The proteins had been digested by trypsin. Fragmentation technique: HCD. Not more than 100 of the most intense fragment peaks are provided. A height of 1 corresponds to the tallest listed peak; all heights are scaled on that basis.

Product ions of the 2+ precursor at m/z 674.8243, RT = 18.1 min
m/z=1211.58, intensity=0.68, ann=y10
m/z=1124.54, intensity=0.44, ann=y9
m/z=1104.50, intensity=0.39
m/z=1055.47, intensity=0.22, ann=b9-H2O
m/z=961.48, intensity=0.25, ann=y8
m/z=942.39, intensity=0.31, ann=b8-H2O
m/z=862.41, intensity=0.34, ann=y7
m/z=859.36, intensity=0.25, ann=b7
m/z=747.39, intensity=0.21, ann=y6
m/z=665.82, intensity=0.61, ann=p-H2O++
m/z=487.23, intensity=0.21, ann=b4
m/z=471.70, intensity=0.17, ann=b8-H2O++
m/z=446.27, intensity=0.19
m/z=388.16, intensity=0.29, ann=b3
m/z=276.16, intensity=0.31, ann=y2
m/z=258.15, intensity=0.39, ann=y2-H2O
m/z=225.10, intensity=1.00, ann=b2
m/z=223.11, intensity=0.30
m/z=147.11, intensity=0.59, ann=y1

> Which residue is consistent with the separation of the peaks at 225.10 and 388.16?
The interval measures 163.06 and matches tyrosine (Y), residue mass 163.06.

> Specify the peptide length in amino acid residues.
It contains 11 residues.

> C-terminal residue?
Lysine, K.

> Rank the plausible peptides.
HSYVDQETLEK
Est. probability: 0.99
Other contenders: none

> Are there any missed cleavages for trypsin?
No, none.